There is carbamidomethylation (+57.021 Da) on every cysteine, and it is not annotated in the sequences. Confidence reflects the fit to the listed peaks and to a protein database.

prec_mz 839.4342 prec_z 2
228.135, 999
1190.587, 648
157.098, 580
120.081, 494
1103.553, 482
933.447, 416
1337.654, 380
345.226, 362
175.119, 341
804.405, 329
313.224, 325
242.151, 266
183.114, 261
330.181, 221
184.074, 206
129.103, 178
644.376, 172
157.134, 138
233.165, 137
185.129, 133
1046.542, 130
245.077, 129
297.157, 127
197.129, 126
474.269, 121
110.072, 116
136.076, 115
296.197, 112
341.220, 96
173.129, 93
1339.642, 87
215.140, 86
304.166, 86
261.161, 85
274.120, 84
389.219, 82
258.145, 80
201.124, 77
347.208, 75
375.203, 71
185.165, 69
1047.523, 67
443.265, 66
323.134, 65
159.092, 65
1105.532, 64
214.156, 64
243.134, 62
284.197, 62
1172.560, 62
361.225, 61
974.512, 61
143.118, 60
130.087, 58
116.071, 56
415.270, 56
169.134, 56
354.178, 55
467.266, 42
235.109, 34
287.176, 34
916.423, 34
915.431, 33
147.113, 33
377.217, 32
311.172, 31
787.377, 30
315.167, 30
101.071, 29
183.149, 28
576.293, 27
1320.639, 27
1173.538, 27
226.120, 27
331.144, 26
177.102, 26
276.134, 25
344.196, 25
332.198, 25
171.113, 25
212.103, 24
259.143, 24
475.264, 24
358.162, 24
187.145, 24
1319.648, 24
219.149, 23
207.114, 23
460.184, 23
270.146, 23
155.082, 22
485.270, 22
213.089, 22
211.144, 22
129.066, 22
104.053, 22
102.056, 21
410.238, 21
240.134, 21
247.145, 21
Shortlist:
1. VGALFSGIECGIEGLR	99%
PTMs: only the fixed ones
Theoretical neutral mass: 1676.8556 Da
Mass error: -1.0 ppm
Protein: Mitochondrial import inner membrane translocase subunit tim22 (tim22, Q9C1E8)
Protein's organism: Neurospora crassa
Residues the ladder does not order: V1-G2, G11-I12, G14-L15
Fragment ions: y1 (175.12) | y3 (345.23) | y4 (474.27) | y6 (644.38) | y7 (804.41) | y8 (933.45) | y9 (1046.54) | y10 (1103.55) | y11 (1190.59) | y12 (1337.65) | b2 (157.10) | b3 (228.14) | b4 (341.22) | y7-17 (787.38) | y8-18 (915.43) | y8-17 (916.42) | y12-18 (1319.65) | y12-17 (1320.64) | a2 (129.10) | a4 (313.22) | int GA-28 (101.07) | int GA (129.07) | int GI-28 (143.12) | int AL-28 (157.13) | int GI (171.11) | int AL (185.13) | int FS-28 (207.11) | int IE-28 (215.14) | int LF-28 (233.17) | int FS (235.11) | int SGI-18 (240.13) | int GAL (242.15) | int IE (243.13) | int SGI (258.15) | int LF (261.16) | int CGI (331.14) | int ALF (332.20) | int GALF (389.22) | int GIEC (460.18) | immonium E (102.06) | immonium F (120.08)

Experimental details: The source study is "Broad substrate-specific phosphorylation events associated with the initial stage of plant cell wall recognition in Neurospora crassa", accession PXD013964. Taxonomy: Neurospora crassa. The sample: strain: FGSC 2489; genotype: wild type; medium: Vogel's salts, pre-grown on 2% sucrose; treatment: cellobiose; dose: 0.5%; time: 2 minute. The peptides result from digestion with trypsin. Spectra were acquired on Q Exactive.